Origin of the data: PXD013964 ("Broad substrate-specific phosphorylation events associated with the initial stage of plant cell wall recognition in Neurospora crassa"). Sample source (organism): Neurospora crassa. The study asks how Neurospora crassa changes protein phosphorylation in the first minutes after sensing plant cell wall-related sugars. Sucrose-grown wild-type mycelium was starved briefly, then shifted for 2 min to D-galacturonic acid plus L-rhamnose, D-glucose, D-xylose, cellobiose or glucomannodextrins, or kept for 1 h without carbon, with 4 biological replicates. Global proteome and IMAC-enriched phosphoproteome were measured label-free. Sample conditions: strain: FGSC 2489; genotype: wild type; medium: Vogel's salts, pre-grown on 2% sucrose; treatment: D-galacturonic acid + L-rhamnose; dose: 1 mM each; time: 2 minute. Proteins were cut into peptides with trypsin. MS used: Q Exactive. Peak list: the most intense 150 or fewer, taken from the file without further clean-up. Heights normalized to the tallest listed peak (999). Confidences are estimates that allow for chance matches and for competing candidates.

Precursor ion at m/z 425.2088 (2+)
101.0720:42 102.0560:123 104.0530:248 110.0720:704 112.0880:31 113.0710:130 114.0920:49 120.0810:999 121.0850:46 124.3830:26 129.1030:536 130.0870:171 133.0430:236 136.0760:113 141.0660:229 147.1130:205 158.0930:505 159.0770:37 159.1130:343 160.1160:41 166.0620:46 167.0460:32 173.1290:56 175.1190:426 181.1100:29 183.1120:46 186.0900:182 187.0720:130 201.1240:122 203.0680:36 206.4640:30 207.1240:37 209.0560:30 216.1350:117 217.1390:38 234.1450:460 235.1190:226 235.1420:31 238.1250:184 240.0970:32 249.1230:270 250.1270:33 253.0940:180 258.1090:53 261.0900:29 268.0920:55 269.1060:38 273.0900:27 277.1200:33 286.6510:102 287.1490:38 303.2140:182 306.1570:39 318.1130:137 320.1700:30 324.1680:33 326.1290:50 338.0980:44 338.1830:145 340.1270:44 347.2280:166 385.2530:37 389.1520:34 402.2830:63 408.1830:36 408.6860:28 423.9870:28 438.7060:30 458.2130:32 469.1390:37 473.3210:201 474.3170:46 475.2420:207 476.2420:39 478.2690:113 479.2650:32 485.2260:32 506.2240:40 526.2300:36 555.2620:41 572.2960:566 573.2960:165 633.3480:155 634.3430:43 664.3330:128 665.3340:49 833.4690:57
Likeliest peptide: NAGEMISK (secure, 99%)
Precursor mass error: -3.7 ppm
Order not fixed by the main ion series: N1-A2, G3-E4
What each peak is: [(102.0560, "Imm-E"), (104.0530, "Imm-M"), (129.1030, "y1-H2O"), (130.0870, "y1-NH3"), (147.1130, "y1"), (158.0930, "a2"), (186.0900, "b2"), (216.1350, "y2-H2O"), (217.1390, "y2-H2O isotope"), (234.1450, "y2"), (240.0970, "AGE-H2O internal"), (258.1090, "AGE internal"), (318.1130, "GEM internal"), (347.2280, "y3"), (389.1520, "AGEM internal"), (478.2690, "y4"), (664.3330, "y6"), (665.3340, "y6 isotope")]